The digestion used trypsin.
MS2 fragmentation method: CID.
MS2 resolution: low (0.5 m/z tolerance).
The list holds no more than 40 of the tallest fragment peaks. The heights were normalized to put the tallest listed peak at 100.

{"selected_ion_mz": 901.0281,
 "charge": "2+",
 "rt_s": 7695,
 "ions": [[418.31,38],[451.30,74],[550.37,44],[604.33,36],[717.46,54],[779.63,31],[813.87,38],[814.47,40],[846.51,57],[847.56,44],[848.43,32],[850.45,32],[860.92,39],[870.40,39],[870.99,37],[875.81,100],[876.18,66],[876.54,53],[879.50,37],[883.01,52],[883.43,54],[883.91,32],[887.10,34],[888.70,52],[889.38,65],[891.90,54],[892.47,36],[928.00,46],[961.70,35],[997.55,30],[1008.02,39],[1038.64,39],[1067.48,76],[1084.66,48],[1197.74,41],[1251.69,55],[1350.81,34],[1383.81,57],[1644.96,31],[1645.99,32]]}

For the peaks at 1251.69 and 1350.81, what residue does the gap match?
The gap equals 99.12 and corresponds to valine (V), which has a residue mass of 99.07.

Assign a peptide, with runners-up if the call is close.
(tmtpro)-LWLSFANDVK(tmtpro) [0.99]

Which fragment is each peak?
418.31,b1
451.30,y1
550.37,y2
604.33,b2
717.46,b3
850.45,y5
891.90,prec-H2O++
997.55,y6
1084.66,y7
1197.74,y8
1251.69,b8
1350.81,b9
1383.81,y9

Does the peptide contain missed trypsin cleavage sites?
Zero missed sites.